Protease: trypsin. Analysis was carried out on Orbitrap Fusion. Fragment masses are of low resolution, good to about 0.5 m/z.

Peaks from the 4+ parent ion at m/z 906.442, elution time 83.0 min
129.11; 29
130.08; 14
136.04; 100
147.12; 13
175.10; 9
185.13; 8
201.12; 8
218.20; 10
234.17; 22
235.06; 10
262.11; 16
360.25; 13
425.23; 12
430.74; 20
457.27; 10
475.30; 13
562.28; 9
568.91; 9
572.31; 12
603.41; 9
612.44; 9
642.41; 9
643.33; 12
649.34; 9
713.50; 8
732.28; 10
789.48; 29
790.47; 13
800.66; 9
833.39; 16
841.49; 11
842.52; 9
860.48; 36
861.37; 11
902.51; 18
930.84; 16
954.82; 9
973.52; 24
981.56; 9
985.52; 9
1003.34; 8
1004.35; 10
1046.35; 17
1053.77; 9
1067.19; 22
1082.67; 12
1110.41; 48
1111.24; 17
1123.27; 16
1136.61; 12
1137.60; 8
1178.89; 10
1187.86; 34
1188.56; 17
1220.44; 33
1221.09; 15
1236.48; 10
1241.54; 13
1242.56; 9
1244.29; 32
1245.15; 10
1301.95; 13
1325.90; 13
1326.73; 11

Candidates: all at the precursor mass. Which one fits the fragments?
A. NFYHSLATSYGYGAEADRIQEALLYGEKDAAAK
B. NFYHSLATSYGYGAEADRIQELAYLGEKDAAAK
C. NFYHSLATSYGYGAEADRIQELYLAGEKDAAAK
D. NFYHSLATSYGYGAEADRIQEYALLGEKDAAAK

NFYHSLATSYGYGAEADRIQELYLAGEKDAAAK, candidate C. For the b and y ions, the match counts are 24 for A, 27 for B, 30 for C and 24 for D.

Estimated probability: 99%
Peak annotations: y1-H2O 129.11, Imm-Y 136.04, y1 147.12, y2-NH3 201.12, y2 218.20, a2 234.17, b2 262.11, y4 360.25, b3 425.23, y9++ 430.74, y5-H2O 457.27, y5 475.30, b4 562.28, y11++ 568.91, y6 603.41, b5 649.34, y7 732.28, y8 789.48, y8 isotope 790.47, b7 833.39, y9 860.48, y9 isotope 861.37, y10 973.52, y18++ 981.56, y19++ 1046.35, y30+++ 1067.19, y21++ 1110.41, b20++ 1123.27, y11 1136.61, y11 isotope 1137.60, b21++ 1187.86, y23++ 1220.44, b11 1241.54, b11 isotope 1242.56, b22++ 1244.29, y24++ 1301.95, b23++ 1325.90